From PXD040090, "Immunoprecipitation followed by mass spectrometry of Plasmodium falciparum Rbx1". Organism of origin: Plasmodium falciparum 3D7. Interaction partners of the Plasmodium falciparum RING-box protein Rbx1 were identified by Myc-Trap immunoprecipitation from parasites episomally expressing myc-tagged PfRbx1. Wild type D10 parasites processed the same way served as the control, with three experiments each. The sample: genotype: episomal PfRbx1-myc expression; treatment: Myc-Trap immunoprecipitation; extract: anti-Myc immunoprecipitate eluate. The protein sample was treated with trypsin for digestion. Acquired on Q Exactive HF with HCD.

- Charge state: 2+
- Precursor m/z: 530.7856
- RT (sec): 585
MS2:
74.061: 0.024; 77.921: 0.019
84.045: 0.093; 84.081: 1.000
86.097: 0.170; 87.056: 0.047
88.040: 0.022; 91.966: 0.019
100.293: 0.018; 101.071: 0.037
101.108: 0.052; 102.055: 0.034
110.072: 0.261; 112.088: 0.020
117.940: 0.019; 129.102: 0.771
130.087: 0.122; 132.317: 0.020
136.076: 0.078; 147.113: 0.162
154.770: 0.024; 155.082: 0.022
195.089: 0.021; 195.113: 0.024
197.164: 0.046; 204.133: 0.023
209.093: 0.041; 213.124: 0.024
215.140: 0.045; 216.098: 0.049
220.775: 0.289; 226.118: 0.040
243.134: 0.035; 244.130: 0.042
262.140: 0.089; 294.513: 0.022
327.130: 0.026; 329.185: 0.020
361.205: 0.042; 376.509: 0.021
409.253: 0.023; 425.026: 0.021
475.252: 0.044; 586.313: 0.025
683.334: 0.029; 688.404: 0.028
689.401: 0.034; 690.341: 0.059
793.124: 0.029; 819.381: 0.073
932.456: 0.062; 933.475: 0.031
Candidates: {"KLESQNVDK": "99%"}
Monoisotopic mass: 1059.5560 Da | Error: +0.6 ppm | Bond coverage: 7 of 8 | Precursor neutral mass: 1059.557 Da | Order taken from the database: S4-Q5
Matched peaks: 84.045 imm E-18; 84.081 imm K-17; 86.097 imm L/I; 87.056 imm N; 88.040 imm D; 101.071 imm Q; 101.108 a1; 102.055 imm E; 129.102 y1-18; 130.087 y1-17; 147.113 y1; 244.130 y2-18; 262.140 y2; 361.205 y3; 475.252 y4; 586.313 b5; 683.334 b6-17; 690.341 y6; 819.381 y7; 932.456 y8